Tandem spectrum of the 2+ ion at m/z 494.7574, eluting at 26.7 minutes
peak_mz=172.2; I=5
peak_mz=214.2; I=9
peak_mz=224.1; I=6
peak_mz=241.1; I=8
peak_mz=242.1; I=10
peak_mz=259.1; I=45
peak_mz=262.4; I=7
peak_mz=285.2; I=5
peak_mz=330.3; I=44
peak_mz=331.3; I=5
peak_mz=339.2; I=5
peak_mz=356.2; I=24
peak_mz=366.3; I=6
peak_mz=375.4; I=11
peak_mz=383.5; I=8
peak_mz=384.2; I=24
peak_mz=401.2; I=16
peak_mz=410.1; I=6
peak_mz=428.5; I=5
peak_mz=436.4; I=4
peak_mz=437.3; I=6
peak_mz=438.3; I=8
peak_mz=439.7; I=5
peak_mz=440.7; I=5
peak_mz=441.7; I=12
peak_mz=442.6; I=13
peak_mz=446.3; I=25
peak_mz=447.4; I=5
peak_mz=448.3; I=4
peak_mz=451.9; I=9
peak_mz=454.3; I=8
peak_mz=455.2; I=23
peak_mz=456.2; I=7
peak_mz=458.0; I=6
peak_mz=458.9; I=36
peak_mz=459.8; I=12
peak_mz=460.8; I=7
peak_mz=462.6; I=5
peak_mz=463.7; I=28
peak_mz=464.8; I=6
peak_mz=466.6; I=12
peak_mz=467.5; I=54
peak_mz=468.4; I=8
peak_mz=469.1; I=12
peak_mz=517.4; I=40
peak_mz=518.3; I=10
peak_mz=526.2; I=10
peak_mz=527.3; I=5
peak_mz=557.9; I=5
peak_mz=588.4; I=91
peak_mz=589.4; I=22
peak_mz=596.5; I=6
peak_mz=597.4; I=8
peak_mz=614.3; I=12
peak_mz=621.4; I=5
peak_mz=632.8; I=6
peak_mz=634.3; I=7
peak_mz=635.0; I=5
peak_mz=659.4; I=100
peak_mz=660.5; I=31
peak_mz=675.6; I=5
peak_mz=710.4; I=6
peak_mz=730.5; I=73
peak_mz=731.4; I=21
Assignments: y3 +LDK 375.4, y4 +A 446.3, y5 +A 517.4, y6 +A 588.4, y7 +A 659.4, y8 +A 730.5, b2 +[Carbamidomethyl]-SN 259.1, b4 +AA 401.2, b7 +AAA 614.3, b2-H2O 241.1, b2-NH3 242.1, b4-NH3 384.2, b5-H2O 454.3, b5-NH3 455.2, b6-NH3 526.2, b7-NH3 597.4, b8-NH3 710.4, b3 or y7^2+ 330.3, y4 iso1 447.4, b5-NH3 iso1 456.2, y5 iso1 518.3, y6 iso1 589.4, y7 iso1 660.5, y8 iso1 731.4
Match: [Carbamidomethyl]-SNAAAAALDK, very weak, 30%
Measured neutral mass: 987.500 Da

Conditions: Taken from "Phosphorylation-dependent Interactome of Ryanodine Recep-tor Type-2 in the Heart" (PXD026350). Sample origin: Mus musculus. Sample details: material: heart ventricle lysate; treatment: anti-RyR2 antibody. The peptides result from digestion with trypsin. Recorded with CID fragmentation (instrument: LTQ Orbitrap Discovery). Fragment m/z values are accurate only to about 0.5.